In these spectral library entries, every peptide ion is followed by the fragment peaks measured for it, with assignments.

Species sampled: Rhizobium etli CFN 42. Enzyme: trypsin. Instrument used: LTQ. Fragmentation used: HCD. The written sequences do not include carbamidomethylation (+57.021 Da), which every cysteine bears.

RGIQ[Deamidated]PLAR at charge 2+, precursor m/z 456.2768
110.072 9
112.088 8 immonium R-NH3
115.087 7
129.111 25
131.119 8
136.077 7
138.056 5
141.103 4
155.082 5
157.109 9 y1-H2O
158.093 15 y1-NH3
159.077 4
175.120 100 y1
178.263 34
183.150 8 internal PL-CO
185.130 4 internal LA
185.166 4
186.124 5
197.129 4
199.109 11 internal Q[Deamidated]P-CO
211.145 12 internal PL
225.124 4
227.104 9 internal Q[Deamidated]P
229.131 19 y2-NH3
246.125 6
246.157 9 y2
251.104 5
282.183 10 internal PLA
299.210 4
335.151 6
349.677 9
350.197 5
359.242 4 y3
390.680 6
396.263 7
426.752 7
428.264 6
438.284 16 y4-H2O
439.234 5 b4-NH3
439.268 45 y4-NH3
447.272 4 parent-H2O^2
447.764 52 parent-NH3^2
499.301 13
531.290 7
538.289 5
563.266 9
573.306 7
573.808 15
602.329 4
604.290 4
614.330 8
638.333 7
638.398 7 a6
653.330 5
658.337 5
666.399 17 b6
670.300 33
685.366 10
709.437 13 a7
737.435 16 b7
755.444 22 y7
781.335 7
798.359 5
852.497 12
Probability: 95%

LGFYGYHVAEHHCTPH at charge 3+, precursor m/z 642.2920
110.072 33 immonium H
120.081 94 immonium F
129.111 18
136.077 30 immonium Y
143.119 9 a2
156.078 34 y1
169.135 8
171.114 20 b2
175.120 30
177.103 12
178.256 17
178.266 100
197.130 10
228.136 13
233.129 15
235.120 22 y2-H2O
253.131 68 y2
261.125 12
283.146 17
318.183 28 b3
326.139 12 y5^2
358.154 10 internal GYH
394.670 13 y6^2
426.690 14
514.209 17 y4
536.568 18 y13^3
544.240 12 y9^2
578.315 23
579.302 34
579.342 10
585.589 21 y14^3
590.295 11
592.293 49
592.795 61
604.598 25 y15^3
612.772 34 y10^2
620.279 12
633.359 12
633.780 27
651.270 24 y5
667.343 16
694.309 9 y11^2
694.811 10 y11^2 13C
713.813 9 y12-H2O^2
722.815 52 y12^2
753.361 9
785.833 13
788.329 13 y6
795.409 18
804.348 54 y13^2
809.528 9
824.379 10
838.389 9 b7
877.881 21 y14^2
906.391 60 y15^2
923.461 27
988.411 37 y8
1015.459 9
1086.527 28
1087.532 32
1088.501 9
1137.557 8
1161.523 8
1184.589 9
Probability: 99%

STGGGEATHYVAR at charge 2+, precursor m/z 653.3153
116.071 11
143.082 20
161.093 24 a2
171.077 10 b2-H2O
175.120 20 y1
178.261 16
187.072 5 internal GE
189.088 25 b2
201.087 3 internal EA
228.099 15 b3-H2O
244.094 3 internal GGE
246.157 22 y2
285.120 3 b4-H2O
301.115 5 internal GGGE
303.132 6 b4
323.178 3
324.131 4
325.115 3
342.142 4 b5-H2O
345.226 22 y3
372.152 3
373.703 3 y6^2
409.222 7 y7^2
453.174 8
464.736 4 y8-H2O^2
471.185 6 b6-H2O
473.203 3
473.742 6 y8^2
489.196 5 b6
502.254 16 y9^2
508.290 37 y4
521.760 5 y10-H2O^2
524.214 4
530.765 26 y10^2
542.222 4 b7-H2O
550.270 9 y11-H2O^2
559.275 100 y11^2
586.207 3
593.319 5
600.794 7 y12-H2O^2
604.779 4
609.799 35 y12^2
625.262 3
626.791 5
629.304 3
635.304 9
643.272 4 b8-H2O
644.311 24 parent-H2O^2
645.351 45 y5
746.397 50 y6
773.326 3
780.329 3 b9-H2O
798.340 8 b9
817.435 61 y7
872.393 3
933.408 3 a10
946.478 19 y8
961.404 10 b10
1003.500 22 y9
1060.524 22 y10
1099.534 4 y11-H2O
1100.528 5
1117.543 97 y11
1132.516 3
Probability: 99%